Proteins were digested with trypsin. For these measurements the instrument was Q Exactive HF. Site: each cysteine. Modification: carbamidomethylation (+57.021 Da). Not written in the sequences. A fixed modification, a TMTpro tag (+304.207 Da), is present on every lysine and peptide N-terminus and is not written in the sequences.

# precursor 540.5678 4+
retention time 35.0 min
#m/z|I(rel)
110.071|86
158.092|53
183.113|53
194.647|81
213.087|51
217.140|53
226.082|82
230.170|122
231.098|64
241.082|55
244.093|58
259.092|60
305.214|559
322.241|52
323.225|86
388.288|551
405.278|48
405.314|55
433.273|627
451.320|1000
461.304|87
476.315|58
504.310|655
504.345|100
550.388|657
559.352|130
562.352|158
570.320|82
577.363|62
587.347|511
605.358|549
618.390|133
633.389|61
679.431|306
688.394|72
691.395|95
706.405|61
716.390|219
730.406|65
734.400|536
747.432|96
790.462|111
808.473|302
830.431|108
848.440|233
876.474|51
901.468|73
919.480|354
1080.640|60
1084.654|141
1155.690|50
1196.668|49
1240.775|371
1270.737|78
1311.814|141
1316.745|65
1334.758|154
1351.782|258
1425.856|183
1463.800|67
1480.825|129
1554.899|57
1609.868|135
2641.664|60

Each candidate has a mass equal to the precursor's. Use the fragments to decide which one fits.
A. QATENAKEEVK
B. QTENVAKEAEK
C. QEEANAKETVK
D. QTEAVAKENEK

Answer: A (QATENAKEEVK). b and y ions that find a matching peak: 17 for A, 4 for B, 4 for C and 5 for D.

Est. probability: 0.99
Matched peaks: {"451.32": "y1", "550.39": "y2", "679.43": "y3", "808.47": "y4", "1240.78": "y5", "1311.81": "y6", "1425.86": "y7", "1554.90": "y8", "433.27": "b1", "504.31": "b2", "605.36": "b3", "734.40": "b4", "848.44": "b5", "919.48": "b6", "1351.78": "b7", "1480.83": "b8", "1609.87": "b9", "790.46": "y4-H2O", "587.35": "b3-H2O", "716.39": "b4-H2O", "830.43": "b5-H2O", "901.47": "b6-H2O", "1334.76": "b7-NH3", "1463.80": "b8-NH3", "405.28": "a1", "476.32": "a2", "577.36": "a3", "706.41": "a4", "213.09": "int(TE-H2O)", "226.08": "int(EN-H2O)", "231.10": "int(TE)", "241.08": "int(EE-H2O)", "244.09": "int(EN)", "259.09": "int(EE)", "504.35": "int(AK)", "562.35": "int(KE)", "618.39": "int(NAK)", "633.39": "int(AKE)", "691.40": "int(KEE)", "747.43": "int(ENAK)", "305.21": "whole tag"}